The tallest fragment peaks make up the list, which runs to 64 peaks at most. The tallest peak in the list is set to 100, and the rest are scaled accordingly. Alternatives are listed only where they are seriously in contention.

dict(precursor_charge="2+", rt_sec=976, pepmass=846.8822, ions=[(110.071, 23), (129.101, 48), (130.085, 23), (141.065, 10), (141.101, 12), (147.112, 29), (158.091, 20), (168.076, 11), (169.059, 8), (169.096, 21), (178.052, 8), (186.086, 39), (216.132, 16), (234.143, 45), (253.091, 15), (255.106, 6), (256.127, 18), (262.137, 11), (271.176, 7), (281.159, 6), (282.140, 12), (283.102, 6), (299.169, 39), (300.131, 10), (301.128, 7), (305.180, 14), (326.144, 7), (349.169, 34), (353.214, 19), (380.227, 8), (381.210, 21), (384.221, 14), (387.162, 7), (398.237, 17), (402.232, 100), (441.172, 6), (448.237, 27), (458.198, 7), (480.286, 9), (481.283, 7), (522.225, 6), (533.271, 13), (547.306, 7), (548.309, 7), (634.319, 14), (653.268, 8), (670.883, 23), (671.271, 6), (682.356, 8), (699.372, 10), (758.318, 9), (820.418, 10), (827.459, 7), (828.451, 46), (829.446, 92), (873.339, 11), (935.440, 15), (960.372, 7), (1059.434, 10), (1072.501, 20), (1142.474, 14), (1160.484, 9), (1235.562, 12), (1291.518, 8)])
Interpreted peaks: 147.112 y1, 234.143 y2, 305.180 y3, 402.232 y4, 533.271 y5, 634.319 y6, 820.418 y8, 935.440 y9, 1072.501 y10, 1235.562 y11, 186.086 b2, 300.131 b3, 387.162 b4, 458.198 b5, 758.318 b7, 873.339 b8, 960.372 b9, 1059.434 b10, 1160.484 b11, 1291.518 b12, 129.101 y1-H2O, 130.085 y1-NH3, 216.132 y2-H2O, 384.221 y4-H2O, 168.076 b2-H2O, 169.059 b2-NH3, 283.102 b3-NH3, 441.172 b5-NH3, 1142.474 b11-H2O, 158.091 a2, 141.101 PA-CO internal, 169.096 PA internal, 253.091 HD internal, 256.127 PAS internal, 301.128 YH internal, 110.071 imm. H
Match: NANSAYHDSVTMPASK (prob. 99%)
Modifications: none; Elemental formula: C70H109N21O26S; Intensity explained: 58%; Cleavages seen: 14 of 15; Source protein: Small ribosomal subunit protein uS8 (rpsH, P49399); Location: 16-31; Organism: Streptomyces coelicolor; Order not fixed by the main ion series: N1-A2

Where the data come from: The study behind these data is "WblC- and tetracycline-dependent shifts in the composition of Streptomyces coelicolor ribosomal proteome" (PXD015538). Sample species: Streptomyces coelicolor A3(2). The study tests whether the antibiotic-responsive transcription factor WblC (WhiB7) changes the protein composition of ribosomes during tetracycline stress in Streptomyces coelicolor. 70S ribosome fractions from untreated wild type, tetracycline-treated wild type and tetracycline-treated ΔwblC cells were compared by label-free quantitative proteomics. Sample details: strain: A3(2); material: 70S ribosome fraction; genotype: wild type; treatment: untreated. The proteins underwent trypsin digestion. Acquisition: HCD on Q Exactive.